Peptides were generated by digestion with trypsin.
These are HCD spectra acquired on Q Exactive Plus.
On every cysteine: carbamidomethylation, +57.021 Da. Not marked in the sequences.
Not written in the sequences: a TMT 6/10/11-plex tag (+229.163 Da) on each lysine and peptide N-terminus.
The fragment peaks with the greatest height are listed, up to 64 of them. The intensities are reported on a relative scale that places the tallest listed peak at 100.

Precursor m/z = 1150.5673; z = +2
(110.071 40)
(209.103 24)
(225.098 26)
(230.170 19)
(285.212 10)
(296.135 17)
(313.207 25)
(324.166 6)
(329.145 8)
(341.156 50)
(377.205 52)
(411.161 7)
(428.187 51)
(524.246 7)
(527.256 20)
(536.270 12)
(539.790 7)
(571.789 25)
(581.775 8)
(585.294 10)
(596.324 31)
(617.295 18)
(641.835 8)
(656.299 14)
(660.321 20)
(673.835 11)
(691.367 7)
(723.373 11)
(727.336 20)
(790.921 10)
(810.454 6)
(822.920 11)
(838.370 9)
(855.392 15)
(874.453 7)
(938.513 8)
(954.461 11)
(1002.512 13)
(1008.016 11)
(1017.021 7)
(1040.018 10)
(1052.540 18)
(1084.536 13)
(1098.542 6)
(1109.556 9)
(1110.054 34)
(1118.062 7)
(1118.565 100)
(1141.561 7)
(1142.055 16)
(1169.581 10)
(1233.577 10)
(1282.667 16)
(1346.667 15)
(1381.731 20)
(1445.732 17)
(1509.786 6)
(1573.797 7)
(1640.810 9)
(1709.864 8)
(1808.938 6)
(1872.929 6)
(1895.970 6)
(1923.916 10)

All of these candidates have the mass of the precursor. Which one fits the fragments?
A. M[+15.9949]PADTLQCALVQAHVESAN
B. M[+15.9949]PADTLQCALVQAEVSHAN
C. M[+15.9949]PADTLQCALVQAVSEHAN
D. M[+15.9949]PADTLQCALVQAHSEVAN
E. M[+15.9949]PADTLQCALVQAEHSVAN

Option B, M[+15.9949]PADTLQCALVQAEVSHAN.

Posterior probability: 0.99
Interpreted peaks: 110.07 = immonium H, 209.10 = HA internal, 225.10 = SH internal, 230.17 = intact tag, 296.14 = SHA internal, 324.17 = VSH internal, 329.15 = QAE internal, 341.16 = y3, 377.21 = b1, 411.16 = y4-NH3, 428.19 = y4, 527.26 = y5, 596.32 = b4-CH4SO, 656.30 = y6, 660.32 = b4, 727.34 = y7, 810.45 = b6-CH4SO, 838.37 = y8-NH3, 855.39 = y8, 874.45 = b6, 938.51 = b7-CH4SO, 954.46 = y9, 1002.51 = b7, 1040.02 = b17-H2O++, 1084.54 = b18++, 1098.54 = b8-CH4SO, 1118.57 = p-CH4SO++, 1141.56 = p-H2O++, 1142.06 = p-NH3++, 1169.58 = b9-CH4SO, 1233.58 = b9, 1282.67 = b10-CH4SO, 1346.67 = b10, 1381.73 = b11-CH4SO, 1445.73 = b11, 1509.79 = b12-CH4SO, 1573.80 = b12, 1640.81 = y15, 1709.86 = b14-CH4SO, 1808.94 = b15-CH4SO, 1872.93 = b15, 1895.97 = b16-CH4SO, 1923.92 = y18